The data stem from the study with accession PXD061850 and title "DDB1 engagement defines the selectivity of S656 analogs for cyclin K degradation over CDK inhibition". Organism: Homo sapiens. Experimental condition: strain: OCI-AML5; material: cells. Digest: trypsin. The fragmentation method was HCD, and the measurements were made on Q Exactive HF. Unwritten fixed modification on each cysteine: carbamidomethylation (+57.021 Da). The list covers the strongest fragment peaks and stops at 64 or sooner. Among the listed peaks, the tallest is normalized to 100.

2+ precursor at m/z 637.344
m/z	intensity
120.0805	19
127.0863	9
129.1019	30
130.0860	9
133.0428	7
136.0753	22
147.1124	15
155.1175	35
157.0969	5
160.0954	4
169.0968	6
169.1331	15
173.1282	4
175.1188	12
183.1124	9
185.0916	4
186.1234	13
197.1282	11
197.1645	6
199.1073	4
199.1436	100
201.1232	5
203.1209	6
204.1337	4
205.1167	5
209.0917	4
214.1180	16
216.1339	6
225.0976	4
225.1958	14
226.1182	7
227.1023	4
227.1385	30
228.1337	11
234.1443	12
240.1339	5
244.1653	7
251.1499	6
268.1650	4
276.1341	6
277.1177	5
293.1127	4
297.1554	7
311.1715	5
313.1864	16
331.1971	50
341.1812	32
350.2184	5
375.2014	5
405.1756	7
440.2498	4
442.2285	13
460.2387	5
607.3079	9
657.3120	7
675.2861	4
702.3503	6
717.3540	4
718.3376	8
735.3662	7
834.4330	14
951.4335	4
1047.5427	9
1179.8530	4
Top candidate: [Delta:H(2)C(2)]-TVNVVQFEPSK [fairly confident]
Modifications: an acetaldehyde adduct on the N-terminus
Monoisotopic mass: 1272.6714 Da
Backbone bonds with an ion: 9 of 10
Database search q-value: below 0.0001
Source protein: Glycine--tRNA ligase (GARS1, P41250)
Position in protein: 491-501
Observed mass: 1272.673 Da
Identified fragments: immonium F 120.08 | y1-18 129.10 | y1-17 130.09 | y1 147.11 | int. PS-28 157.10 | int. PS 185.09 | int. VN-28 186.12 | int. EP-28 199.11 | a2 199.14 | int. EP-18 209.09 | int. VN 214.12 | y2-18 216.13 | int. EP 227.10 | b2 227.14 | int. VQ 228.13 | y2 234.14 | int. QF 276.13 | int. FE 277.12 | a3 313.19 | y3 331.20 | b3 341.18 | int. VQF 375.20 | int. QFE 405.18 | b4 440.25 | y4-18 442.23 | y4 460.24 | y5 607.31 | y6-18 717.35 | y6-17 718.34 | y6 735.37 | y7 834.43 | y9 1047.54